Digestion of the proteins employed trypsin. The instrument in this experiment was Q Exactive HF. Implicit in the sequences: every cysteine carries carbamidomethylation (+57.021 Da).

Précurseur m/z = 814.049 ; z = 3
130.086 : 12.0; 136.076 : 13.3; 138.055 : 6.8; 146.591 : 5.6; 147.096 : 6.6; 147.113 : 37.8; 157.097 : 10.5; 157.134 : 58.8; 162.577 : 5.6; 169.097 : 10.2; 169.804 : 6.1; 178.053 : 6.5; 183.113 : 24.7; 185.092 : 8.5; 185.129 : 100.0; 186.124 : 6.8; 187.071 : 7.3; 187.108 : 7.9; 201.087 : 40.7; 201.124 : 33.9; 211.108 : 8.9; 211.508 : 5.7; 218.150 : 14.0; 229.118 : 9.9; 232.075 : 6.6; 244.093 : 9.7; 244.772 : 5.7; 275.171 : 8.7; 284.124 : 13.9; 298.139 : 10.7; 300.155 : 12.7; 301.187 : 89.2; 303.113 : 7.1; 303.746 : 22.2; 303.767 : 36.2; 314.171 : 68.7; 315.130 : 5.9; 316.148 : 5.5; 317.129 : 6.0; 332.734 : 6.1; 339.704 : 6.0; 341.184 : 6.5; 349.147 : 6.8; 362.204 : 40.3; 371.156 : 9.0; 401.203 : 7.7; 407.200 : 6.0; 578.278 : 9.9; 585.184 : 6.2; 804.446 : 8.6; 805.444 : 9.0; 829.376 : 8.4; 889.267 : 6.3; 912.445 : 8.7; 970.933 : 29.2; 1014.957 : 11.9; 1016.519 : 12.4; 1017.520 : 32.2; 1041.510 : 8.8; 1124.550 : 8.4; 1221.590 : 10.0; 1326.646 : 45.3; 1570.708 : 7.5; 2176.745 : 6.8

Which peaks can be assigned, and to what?
y1-NH3 at 130.086, immonium Y at 136.076, y1 at 147.113, internal-SP-CO at 157.097, a2 at 157.134, internal-PA at 169.097, internal-SP at 185.092, b2 at 185.129, internal-AD at 187.071, internal-VS at 187.108, internal-AE at 201.087, y2-NH3 at 201.124, internal-EV-H2O at 211.108, y2 at 218.150, internal-EV at 229.118, y3 at 275.171, internal-PAD at 284.124, internal-EVS-H2O at 298.139, internal-AEV at 300.155, b3 at 314.171, internal-EVS at 316.148, y4 at 362.204, internal-SPAD at 371.156, y6 at 578.278, y15 2+ at 829.376, y18 2+ at 970.933, y11 at 1221.590, y14 at 1570.708

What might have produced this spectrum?
LAEVSPADSGEYVCRVESESGAK (99%)

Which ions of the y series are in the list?
y1, y2, y3, y4, y6, y11, y14, y15 and y18.

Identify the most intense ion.
The ion b2 accounts for m/z 185.129: the first 2 residues (LA), charge 1+.